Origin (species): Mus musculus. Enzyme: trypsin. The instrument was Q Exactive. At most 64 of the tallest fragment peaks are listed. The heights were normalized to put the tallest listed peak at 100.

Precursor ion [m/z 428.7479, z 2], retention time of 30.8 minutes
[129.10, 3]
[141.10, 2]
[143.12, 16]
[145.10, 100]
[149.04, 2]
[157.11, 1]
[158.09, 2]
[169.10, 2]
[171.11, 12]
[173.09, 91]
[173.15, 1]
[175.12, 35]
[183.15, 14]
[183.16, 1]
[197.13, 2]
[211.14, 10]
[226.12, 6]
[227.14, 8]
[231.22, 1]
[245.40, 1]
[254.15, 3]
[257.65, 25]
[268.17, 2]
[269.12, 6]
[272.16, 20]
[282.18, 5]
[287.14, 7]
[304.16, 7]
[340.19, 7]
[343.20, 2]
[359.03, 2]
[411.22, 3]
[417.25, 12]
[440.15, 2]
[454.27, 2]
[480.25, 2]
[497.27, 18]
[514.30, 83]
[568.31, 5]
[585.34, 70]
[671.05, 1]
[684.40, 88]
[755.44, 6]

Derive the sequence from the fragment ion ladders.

Precursor m/z = 428.7479, charge = 2+, neutral mass = 855.481 Da.

y ions read from the C-terminal end; the starting point is water plus a proton (19.018):
y1 175.12: +156.10 = R
y2 304.16: +129.04 = E
y3 417.25: +113.09 = L/I
y4 514.30: +97.05 = P
y5 585.34: +71.04 = A
y6 684.40: +99.06 = V
y7 755.44: +71.04 = A
From the last y ion to the intact peptide (MH+): 101.05 = T

b ions, from the N-terminus, starting at a proton (1.007):
b2 173.09: +172.08 = perhaps A + T (order unknown)
b3 272.16: +99.07 = V
b4 343.20: +71.04 = A

This spectrum was matched to TAVAPIER, which has a computed mass of 855.481 Da. The steps do not tell L from I, so the letters chosen there are not shown by the ladders.

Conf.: very high
Explained peaks: 141.10 = AP-28 internal, 143.12 = AV-28 internal, 145.10 = a2, 157.11 = y1-18, 158.09 = y1-17, 169.10 = AP internal, 171.11 = AV internal, 173.09 = b2, 175.12 = y1, 183.15 = PI-28 internal, 211.14 = PI internal, 254.15 = b3-18, 257.65 = y4^2, 268.17 = VAP internal, 272.16 = b3, 282.18 = API internal, 287.14 = y2-17, 304.16 = y2, 340.19 = PIE internal, 343.20 = b4, 411.22 = APIE internal, 417.25 = y3, 497.27 = y4-17, 514.30 = y4, 568.31 = y5-17, 585.34 = y5, 684.40 = y6, 755.44 = y7